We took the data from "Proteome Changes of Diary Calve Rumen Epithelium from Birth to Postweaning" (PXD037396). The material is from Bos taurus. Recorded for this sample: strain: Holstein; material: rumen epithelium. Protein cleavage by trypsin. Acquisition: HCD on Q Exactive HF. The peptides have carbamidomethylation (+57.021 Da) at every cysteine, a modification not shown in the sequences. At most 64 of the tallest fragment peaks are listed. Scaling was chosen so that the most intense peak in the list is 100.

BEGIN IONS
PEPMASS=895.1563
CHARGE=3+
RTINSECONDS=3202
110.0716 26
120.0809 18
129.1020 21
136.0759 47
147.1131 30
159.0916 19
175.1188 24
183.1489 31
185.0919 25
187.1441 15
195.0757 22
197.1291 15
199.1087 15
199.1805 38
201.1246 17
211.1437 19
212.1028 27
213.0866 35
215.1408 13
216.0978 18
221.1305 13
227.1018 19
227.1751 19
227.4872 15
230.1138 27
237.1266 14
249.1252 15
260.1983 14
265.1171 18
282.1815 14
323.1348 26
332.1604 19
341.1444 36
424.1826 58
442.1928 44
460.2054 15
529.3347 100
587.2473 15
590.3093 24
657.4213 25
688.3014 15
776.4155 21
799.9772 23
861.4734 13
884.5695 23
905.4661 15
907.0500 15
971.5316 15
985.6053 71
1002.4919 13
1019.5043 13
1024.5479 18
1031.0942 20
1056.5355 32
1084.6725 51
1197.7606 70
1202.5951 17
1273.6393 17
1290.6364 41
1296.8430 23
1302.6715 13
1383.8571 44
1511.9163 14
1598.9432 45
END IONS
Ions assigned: y1+ +K (147.11); y2+ +I (260.20); y5+ +PAT (529.33); y6+ +K (657.42); y8+ +NL (884.57); y9+ +T (985.61); y10+ +V (1084.67); y11+ +L (1197.76); y12+ +V (1296.84); y13+ +S (1383.86); y14+ +Q (1511.92); y15+ +S (1598.94); y15++ (799.98); y17++ +TI (907.05); y19++ +TF (1031.09); b4+ (460.21); y1-H2O+ (129.10); b2-H2O+ (213.09); b3-H2O+ (341.14); b4-H2O+ (442.19); int. TI-CO (187.14); int. TI-H2O (197.13); int. IS (201.12); int. TQ-H2O (212.10); int. TI (215.14); int. SQ (216.10); int. TF-CO (221.13); int. TQ (230.11); int. TF (249.13); int. TY (265.12); F immonium (120.08); Y immonium (136.08)
First choice: ETQTYTFTISQSVLVTNLKPATIK - 0.99
Mods: none
Chemical formula: C121H199N29O39
Mass error: -0.3 ppm
Matched intensity: 58%
Cleavages seen: 15 of 23
Source protein: Alpha-2-macroglobulin like 1 (A2ML1, F1MB32)
Position in protein: 1415-1438
Species: Bos taurus
Observed mass: 2682.447 Da
Residues whose order the peaks leave open: E1-T4, T6-F7, T8-I9, N17-L18, P20-T22